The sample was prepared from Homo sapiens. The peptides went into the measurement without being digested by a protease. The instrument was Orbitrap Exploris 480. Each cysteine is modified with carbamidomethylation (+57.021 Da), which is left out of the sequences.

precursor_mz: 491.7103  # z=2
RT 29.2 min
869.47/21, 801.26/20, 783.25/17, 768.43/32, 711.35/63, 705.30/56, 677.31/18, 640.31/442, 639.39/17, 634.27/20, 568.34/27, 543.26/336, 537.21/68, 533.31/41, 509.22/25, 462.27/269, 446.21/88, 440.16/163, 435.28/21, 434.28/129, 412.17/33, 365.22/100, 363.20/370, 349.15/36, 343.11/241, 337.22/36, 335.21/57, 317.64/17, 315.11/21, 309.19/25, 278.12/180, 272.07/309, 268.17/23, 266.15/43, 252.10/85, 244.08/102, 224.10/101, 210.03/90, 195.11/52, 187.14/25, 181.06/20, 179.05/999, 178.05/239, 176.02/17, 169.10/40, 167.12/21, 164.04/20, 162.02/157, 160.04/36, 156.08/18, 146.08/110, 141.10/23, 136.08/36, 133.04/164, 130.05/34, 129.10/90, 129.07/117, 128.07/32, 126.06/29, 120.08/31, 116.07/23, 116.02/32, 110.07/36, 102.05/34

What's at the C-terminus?
C, that is, cysteine.

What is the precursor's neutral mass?
Computed: 981.406 Da. Method: (m/z − 1.00728) × 2.

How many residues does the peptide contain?
The peptide has 9 residues.

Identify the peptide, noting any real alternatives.
#1 [-17.0265]-QCAPPPAVC	0.99

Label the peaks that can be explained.
y1 179.05
y2 278.12
y4 446.21
y5 543.26
y6 640.31
y7 711.35
b2 272.07
b3 343.11
b4 440.16
b5 537.21
b6 634.27
b7 705.30
a2 244.08
a3 315.11
a4 412.17
a5 509.22
a7 677.31
int AP-CO 141.10
int PP-CO 167.12
int AP 169.10
int PP 195.11
int APP 266.15
int PAV 268.17
int APPP 363.20
int PPAV 365.22
int PPPAV 462.27
C(cam) immonium 133.04

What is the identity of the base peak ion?
m/z 179.05 represents y1, namely the last residue (C), charge 1+.

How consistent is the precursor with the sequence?
The error is +1.2 ppm relative to the theoretical m/z of 491.7097.